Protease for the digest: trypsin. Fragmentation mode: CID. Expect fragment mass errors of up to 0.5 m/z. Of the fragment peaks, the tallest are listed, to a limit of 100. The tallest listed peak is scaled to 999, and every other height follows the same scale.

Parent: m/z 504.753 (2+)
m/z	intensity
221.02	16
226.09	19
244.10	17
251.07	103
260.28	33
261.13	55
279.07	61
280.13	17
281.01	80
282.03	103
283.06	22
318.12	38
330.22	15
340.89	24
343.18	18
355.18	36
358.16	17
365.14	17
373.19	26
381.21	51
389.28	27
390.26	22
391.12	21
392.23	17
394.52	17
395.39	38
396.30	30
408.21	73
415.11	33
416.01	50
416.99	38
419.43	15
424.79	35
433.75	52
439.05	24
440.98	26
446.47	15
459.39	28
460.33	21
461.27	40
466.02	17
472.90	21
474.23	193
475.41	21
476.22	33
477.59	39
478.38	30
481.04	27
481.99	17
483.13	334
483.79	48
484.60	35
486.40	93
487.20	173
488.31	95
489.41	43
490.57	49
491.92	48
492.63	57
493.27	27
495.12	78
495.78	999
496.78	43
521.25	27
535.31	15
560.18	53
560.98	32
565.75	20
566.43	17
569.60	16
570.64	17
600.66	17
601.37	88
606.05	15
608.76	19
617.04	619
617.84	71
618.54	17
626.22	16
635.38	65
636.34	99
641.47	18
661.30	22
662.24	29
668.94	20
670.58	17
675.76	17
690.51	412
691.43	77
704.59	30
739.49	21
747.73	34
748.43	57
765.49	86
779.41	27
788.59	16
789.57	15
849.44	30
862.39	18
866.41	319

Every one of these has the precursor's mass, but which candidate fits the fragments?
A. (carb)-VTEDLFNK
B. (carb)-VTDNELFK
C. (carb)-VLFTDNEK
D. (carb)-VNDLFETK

A
The b and y ions that match come to 13 for A, 6 for B, 5 for C and 3 for D.

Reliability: fairly high
Peak annotations: b3-H2O at 355.18, b3 at 373.19, y3 at 408.21, prec-H2O++ at 495.78, y4 at 521.25, b5 at 601.37, y5 at 636.34, y6 at 765.49, y7 at 866.41